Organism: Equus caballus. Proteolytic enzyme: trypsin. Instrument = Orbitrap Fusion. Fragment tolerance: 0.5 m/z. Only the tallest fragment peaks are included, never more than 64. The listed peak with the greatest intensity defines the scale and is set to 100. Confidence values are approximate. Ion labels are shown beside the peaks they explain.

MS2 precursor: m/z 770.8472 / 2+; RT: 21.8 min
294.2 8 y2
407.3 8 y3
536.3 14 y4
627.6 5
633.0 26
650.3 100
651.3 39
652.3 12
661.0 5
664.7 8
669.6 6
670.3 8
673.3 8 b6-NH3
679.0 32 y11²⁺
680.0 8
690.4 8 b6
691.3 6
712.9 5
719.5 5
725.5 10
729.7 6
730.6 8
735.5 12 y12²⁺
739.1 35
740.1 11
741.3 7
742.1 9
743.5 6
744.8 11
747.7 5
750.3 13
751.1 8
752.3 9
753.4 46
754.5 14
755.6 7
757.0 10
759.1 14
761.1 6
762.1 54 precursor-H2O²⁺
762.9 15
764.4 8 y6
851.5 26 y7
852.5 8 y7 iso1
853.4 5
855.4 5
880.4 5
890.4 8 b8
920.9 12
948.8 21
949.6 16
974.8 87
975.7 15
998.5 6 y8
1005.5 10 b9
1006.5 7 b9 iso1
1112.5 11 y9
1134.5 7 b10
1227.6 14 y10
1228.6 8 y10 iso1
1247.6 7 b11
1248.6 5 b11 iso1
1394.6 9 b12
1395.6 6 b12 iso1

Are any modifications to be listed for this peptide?
Yes, list oxidation on M6 and oxidation on M12.

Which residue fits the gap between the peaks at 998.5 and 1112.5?
Here the gap is 114.0, a match for asparagine (N) with its residue mass of 114.0.

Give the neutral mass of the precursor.
It is 1539.680 Da, since (m/z − 1.00728) × 2 gives that value.

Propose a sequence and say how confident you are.
ALEDNM(+15.99)SLDEIM(+15.99)K (firm, 99%)

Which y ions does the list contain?
y2, y3, y4, y6, y7, y8, y9, y10, y11 and y12.

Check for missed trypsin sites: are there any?
Missed sites: 0.

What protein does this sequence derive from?
Carbamoyl-phosphate synthase [ammonia], mitochondrial (CPS1, A0A5F5PLR6), residues 873 to 885.